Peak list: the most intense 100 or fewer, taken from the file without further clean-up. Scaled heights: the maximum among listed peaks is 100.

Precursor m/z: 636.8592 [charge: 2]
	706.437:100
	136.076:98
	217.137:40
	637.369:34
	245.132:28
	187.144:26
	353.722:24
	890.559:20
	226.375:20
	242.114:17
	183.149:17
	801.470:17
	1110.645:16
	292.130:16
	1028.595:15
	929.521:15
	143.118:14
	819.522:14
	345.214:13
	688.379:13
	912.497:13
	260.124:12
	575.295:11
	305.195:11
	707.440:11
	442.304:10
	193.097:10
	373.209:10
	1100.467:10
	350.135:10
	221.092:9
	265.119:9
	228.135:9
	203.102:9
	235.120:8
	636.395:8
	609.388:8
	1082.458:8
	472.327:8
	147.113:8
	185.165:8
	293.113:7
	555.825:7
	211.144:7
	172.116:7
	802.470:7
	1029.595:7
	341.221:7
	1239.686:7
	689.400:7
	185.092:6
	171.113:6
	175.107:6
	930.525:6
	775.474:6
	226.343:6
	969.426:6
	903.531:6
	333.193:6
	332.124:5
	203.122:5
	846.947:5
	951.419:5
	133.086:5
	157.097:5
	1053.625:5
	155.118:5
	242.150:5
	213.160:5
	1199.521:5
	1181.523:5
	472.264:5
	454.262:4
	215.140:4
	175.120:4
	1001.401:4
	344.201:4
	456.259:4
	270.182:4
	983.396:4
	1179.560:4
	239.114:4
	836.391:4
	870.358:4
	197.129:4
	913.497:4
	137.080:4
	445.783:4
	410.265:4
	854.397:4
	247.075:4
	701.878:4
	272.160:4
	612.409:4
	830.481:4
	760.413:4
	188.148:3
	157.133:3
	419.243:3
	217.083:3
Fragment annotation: y1 = 147.113; a2 = 217.137; b2 = 245.132; y2 = 333.193; b3 = 344.201; b4 = 472.264; y4 = 575.295; y5 = 688.379; y6 = 801.470; y6 13C = 802.470; y7-NH3 = 912.497; y7-NH3 13C = 913.497; y7 = 929.521; y7 13C = 930.525; y8 = 1028.595; y8 13C = 1029.595
Putative peptide: MLVQLINQWK [99%]
Theoretical neutral mass: 1271.7060 Da
Error: -1.7 ppm
Share of listed intensity explained: 19%
Backbone bonds with an ion: 7 of 9
Measured neutral mass: 1271.704 Da
Residues whose order the peaks leave open: M1-L2, N7-Q8
Looks chimeric with: TTGIVMDSGDGVTHTVPIYEGYALPHAILR, charge 5, m/z 637.53; its peaks: y1 = 175.120; b2 = 203.102; b3 = 260.124; b4 = 373.209; y4 = 472.327; y5 = 609.388; y6 = 706.437; y7 = 819.522; y8 = 890.559; y9 = 1053.625; y10 = 1110.645; y11 = 1239.686

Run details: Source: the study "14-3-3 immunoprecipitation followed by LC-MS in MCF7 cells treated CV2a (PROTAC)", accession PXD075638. The specimen is from Homo sapiens. Recorded for this sample: strain: MCF7; material: cells; extract: pan-14-3-3 immunoprecipitation. Proteolysis: trypsin. Fragmentation by HCD; spectra measured on Orbitrap Exploris 480.